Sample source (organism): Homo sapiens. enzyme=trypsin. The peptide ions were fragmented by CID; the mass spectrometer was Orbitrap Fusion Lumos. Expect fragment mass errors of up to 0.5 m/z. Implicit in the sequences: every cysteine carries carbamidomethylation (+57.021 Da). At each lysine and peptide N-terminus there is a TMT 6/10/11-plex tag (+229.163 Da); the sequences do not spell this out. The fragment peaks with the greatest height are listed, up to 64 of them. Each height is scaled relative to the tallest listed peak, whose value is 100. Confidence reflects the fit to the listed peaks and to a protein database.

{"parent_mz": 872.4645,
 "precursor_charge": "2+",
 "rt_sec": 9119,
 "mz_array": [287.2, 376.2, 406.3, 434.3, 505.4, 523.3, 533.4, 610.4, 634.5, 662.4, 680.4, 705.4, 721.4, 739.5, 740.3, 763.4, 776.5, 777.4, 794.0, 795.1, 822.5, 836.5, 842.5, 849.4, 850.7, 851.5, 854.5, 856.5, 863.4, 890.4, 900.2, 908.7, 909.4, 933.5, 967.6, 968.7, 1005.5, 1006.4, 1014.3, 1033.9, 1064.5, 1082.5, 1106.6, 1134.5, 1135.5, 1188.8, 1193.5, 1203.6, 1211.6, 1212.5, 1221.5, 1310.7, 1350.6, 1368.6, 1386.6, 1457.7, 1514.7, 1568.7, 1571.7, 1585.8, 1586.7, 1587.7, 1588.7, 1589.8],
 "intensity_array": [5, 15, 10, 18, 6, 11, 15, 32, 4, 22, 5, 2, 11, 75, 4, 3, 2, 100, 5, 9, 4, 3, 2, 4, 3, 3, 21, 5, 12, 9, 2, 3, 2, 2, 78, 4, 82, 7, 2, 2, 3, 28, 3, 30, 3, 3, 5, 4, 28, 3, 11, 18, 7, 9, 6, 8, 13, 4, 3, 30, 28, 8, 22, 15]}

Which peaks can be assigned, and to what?
b(5) = 777.4, b(7) = 1005.5, y(6) = 967.6, y(4) = 739.5, y(3) = 610.4, b(8) = 1134.5, y(7) = 1082.5, y(8) = 1211.6, b(4) = 662.4, y(5) = 854.5, b(2) = 434.3, y(9) = 1310.7, b(3) = 533.4, y(1) = 376.2, parent-H2O^2 = 863.4, y(2) = 523.3, b(9) = 1221.5, y(4)-H2O = 721.4, a(2) = 406.3, b(6) = 890.4, b(10) = 1368.6, y(10) = 1457.7, b(7) 13C = 1006.4, b(10)-H2O = 1350.6, b(1) = 287.2, y(6) 13C = 968.7, b(9)-H2O = 1203.6, y(4) 13C = 740.3, a(4) = 634.5, b(8) 13C = 1135.5, y(7)-H2O = 1064.5, y(8) 13C = 1212.5, y(5)-H2O = 836.5, a(8) = 1106.6

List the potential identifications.
GFVEDLDESFK, 0.99